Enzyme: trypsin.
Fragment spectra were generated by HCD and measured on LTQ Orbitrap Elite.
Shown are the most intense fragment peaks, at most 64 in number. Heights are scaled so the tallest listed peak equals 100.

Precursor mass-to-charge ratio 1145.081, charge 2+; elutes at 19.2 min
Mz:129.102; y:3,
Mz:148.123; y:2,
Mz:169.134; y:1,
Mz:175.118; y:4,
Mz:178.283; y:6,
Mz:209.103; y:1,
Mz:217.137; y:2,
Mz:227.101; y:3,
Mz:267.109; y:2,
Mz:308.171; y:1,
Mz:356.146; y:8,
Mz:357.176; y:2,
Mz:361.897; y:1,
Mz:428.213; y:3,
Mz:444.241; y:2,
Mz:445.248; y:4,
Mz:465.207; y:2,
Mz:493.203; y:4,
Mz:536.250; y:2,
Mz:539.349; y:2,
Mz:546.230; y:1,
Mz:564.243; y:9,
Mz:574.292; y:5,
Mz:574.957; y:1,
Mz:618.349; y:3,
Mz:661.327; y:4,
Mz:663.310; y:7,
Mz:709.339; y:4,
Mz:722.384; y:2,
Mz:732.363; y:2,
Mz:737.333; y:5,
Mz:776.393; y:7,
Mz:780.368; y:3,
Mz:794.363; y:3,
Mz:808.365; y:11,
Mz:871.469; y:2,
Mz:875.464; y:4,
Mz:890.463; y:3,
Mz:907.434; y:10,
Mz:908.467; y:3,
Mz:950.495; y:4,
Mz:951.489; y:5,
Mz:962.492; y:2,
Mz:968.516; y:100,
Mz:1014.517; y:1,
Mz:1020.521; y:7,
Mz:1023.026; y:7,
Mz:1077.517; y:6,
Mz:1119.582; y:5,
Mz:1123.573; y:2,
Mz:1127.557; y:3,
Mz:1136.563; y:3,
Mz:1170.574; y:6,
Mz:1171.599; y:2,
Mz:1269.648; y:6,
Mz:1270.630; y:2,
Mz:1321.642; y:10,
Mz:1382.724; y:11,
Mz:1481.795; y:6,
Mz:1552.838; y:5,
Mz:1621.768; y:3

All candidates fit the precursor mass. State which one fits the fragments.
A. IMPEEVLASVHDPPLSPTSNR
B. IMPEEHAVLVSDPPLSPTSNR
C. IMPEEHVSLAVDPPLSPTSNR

B
Matched b and y ions stand at 7 for A, 17 for B and 9 for C.

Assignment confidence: 0.99
Peak assignments:
175.118	y1
574.292	y5
661.327	y6
871.469	y8
968.516	y9
1170.574	y11
1269.648	y12
1382.724	y13
1481.795	y14
1552.838	y15
1023.026	y19 2+
737.333	b6
808.365	b7
907.434	b8
1020.521	b9
1119.582	b10
1321.642	b12
950.495	y9-H2O
951.489	y9-NH3
1014.517	y19-NH3 2+
217.137	a2
709.339	a6
780.368	a7
1136.563	prec-NH3 2+
209.103	internal HA
227.101	internal PE
267.109	internal EH
308.171	internal HAV
356.146	internal PEE
493.203	internal PEEH
564.243	internal PEEHA
663.310	internal PEEHAV